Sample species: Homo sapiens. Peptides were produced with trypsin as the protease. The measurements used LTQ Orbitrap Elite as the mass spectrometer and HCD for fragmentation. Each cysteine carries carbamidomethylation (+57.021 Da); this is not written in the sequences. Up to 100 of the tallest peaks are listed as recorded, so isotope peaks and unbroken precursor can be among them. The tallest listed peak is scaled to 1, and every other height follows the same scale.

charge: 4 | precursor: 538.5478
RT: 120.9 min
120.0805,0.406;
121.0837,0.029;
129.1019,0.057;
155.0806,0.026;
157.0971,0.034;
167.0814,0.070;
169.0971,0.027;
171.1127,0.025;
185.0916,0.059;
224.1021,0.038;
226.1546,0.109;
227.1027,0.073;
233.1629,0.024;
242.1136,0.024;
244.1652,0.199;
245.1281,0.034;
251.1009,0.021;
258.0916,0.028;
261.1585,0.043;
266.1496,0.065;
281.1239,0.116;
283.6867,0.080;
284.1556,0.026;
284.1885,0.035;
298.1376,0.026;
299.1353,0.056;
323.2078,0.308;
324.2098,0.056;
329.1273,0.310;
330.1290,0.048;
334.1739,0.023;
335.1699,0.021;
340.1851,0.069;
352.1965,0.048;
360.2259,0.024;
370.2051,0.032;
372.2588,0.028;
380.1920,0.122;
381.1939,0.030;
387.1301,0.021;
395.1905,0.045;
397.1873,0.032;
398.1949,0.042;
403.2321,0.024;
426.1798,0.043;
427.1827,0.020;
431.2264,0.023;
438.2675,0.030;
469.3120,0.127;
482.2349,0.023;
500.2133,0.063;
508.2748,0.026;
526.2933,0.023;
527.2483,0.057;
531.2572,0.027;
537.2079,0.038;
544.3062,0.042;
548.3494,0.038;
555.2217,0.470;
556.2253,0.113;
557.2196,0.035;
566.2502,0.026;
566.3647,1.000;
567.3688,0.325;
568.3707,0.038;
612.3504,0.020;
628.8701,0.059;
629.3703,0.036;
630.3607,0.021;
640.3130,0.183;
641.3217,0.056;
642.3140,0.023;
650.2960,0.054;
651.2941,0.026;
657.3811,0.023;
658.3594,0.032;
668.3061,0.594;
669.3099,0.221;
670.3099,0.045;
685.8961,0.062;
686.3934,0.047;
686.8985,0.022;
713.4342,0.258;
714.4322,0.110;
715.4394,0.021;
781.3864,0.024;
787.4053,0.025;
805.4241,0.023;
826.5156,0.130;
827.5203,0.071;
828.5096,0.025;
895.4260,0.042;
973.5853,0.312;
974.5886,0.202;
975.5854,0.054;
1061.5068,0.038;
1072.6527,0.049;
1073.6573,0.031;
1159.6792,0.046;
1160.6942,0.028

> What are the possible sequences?
CPAPELLGGPSVFLFPPKPK
Reliability: 99%

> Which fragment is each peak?
244.17 is y2, 372.26 is y3, 469.31 is y4, 566.36 is y5, 283.69 is y5 2+, 713.43 is y6, 826.52 is y7, 973.59 is y8, 1072.65 is y9, 1159.68 is y10, 628.87 is y11 2+, 657.38 is y12 2+, 685.90 is y13 2+, 258.09 is b2, 329.13 is b3, 426.18 is b4, 555.22 is b5, 668.31 is b6, 781.39 is b7, 895.43 is b9, 129.10 is y1-H2O, 226.15 is y2-H2O, 650.30 is b6-H2O, 1061.51 is b11-H2O, 640.31 is a6, 155.08 is internal-GP, 157.10 is internal-PS-CO, 167.08 is internal-PS-H2O, 169.10 is internal-PA, 171.11 is internal-LG, 185.09 is internal-PS, 224.10 is internal-GPS-H2O, 227.10 is internal-PE, 233.16 is internal-FL-CO, 242.11 is internal-GPS, 245.13 is internal-FP, 261.16 is internal-FL, 266.15 is internal-PAP, 298.14 is internal-APE, 299.14 is internal-GGPS, 323.21 is internal-PPK, 334.17 is internal-SVF, 340.19 is internal-PEL, 360.23 is internal-VFL, 395.19 is internal-PAPE, 431.23 is internal-PSVF, 508.27 is internal-PAPEL, 120.08 is Imm-F, 121.08 is Imm-F isotope, 284.19 is y5 2+ isotope, 324.21 is internal-PPK isotope, 330.13 is b3 isotope, 427.18 is b4 isotope, 556.23 is b5 isotope, 567.37 is y5 isotope, 568.37 is y5 2nd isotope, 629.37 is y11 2+ isotope, 641.32 is a6 isotope, 651.29 is b6-H2O isotope, 669.31 is b6 isotope, 670.31 is b6 2nd isotope, 686.39 is y13 2+ isotope, 686.90 is y13 2+ 2nd isotope, 714.43 is y6 isotope, 715.44 is y6 2nd isotope, 827.52 is y7 isotope, 974.59 is y8 isotope, 975.59 is y8 2nd isotope, 1073.66 is y9 isotope

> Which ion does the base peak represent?
m/z 566.3647 is due to y5, that is, the last 5 residues (PPKPK), charge 1+.

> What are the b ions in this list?
b2, b3, b4, b5, b6, b7 and b9.

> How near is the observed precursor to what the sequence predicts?
Computed m/z 538.5472, giving +1.1 ppm error.

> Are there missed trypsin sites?
No.